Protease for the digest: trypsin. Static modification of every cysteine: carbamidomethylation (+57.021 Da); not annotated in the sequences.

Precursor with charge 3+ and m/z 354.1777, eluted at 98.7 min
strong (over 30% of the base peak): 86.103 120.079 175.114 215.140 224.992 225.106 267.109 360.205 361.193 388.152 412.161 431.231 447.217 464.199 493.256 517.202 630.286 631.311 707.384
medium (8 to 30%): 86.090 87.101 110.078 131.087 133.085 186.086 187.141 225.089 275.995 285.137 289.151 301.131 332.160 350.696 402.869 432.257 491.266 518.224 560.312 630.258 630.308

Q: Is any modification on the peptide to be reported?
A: No, there is none to report.

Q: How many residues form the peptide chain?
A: 9 residues.

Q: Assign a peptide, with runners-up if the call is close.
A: SHYELAANR
Estimated confidence: 0.99

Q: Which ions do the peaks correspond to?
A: 175.114: y1, 225.106: b2, 289.151: y2, 360.205: y3, 388.152: b3, 431.231: y4, 517.202: b4, 630.286: b5

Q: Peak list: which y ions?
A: y1, y2, y3 and y4.

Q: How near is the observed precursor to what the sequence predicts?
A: That is an error of +1.4 ppm, since the calculated m/z is 354.1772.

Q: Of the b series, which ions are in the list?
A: b2, b3, b4 and b5.